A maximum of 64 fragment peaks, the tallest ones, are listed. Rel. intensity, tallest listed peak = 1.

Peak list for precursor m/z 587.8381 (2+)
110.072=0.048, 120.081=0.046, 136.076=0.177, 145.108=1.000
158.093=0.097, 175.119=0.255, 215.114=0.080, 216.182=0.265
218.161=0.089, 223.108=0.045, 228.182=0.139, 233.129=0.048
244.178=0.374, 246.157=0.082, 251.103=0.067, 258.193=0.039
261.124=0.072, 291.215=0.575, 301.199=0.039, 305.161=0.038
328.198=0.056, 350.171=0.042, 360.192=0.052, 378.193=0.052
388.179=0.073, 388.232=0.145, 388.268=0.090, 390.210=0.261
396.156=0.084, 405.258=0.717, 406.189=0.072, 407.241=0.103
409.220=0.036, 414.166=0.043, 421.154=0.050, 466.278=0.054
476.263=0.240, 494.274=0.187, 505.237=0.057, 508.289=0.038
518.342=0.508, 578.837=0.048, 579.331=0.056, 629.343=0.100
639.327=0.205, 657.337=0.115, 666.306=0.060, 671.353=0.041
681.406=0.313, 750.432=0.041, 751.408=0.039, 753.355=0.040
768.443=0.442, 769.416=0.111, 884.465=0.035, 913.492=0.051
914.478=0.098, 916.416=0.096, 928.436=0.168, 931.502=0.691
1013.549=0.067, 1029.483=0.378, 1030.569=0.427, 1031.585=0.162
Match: [iTRAQ4plex]-VYSYLNK[iTRAQ4plex], probability 0.99
Modifications: an iTRAQ 4-plex tag on the N-terminus and an iTRAQ 4-plex tag on K7
Formula: C50[13C]6H87N11[15N]2O14
Precursor error: -1.8 ppm
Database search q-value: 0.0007
Species: Mus musculus
Residues the ladder does not order: none
Assigned peaks: 291.215 (y1); 405.258 (y2); 518.342 (y3); 681.406 (y4); 768.443 (y5); 931.502 (y6); 244.178 (b1); 407.241 (b2); 494.274 (b3); 657.337 (b4); 884.465 (b6); 388.232 (y2-NH3); 750.432 (y5-H2O); 751.408 (y5-NH3); 913.492 (y6-H2O); 914.478 (y6-NH3); 476.263 (b3-H2O); 639.327 (b4-H2O); 216.182 (a1); 466.278 (a3); 629.343 (a4); 578.837 (p-H2O++); 579.331 (p-NH3++); 223.108 (internal-YS-CO); 251.103 (internal-YS); 396.156 (internal-YSY-H2O); 414.166 (internal-YSY); 136.076 (imm. Y); 145.108 (whole tag)

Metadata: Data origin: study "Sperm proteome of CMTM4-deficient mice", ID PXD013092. Species of origin: Mus musculus. The sample: material: sperm; itraq mix: Cmtm4 knockout and wild type. Cleavage enzyme: trypsin. The mass spectrometer was Q Exactive.